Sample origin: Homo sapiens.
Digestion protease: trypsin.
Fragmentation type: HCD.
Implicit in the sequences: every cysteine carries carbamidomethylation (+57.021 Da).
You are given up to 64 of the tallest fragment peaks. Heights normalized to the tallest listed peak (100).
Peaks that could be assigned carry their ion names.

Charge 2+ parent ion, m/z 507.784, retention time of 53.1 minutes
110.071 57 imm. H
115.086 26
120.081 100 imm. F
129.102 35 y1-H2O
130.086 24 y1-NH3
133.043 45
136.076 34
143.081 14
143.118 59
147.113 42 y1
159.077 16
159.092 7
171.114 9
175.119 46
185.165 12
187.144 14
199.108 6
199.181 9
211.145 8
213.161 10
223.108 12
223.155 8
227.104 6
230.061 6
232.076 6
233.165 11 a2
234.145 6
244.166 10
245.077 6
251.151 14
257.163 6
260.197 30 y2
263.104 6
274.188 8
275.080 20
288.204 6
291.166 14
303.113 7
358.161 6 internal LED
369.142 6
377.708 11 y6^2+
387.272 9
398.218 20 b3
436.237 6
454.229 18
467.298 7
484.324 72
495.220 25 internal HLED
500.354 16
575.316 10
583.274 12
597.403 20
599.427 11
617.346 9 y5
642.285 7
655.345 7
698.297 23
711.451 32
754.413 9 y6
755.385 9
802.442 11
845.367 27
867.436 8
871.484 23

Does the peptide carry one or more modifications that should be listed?
No, nothing to report.

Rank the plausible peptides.
LFHLEDIK
Probability correct: 95%
Other contenders: -

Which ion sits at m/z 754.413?
At m/z 754.413: y6, corresponding to the last 6 residues (HLEDIK), charge 1+.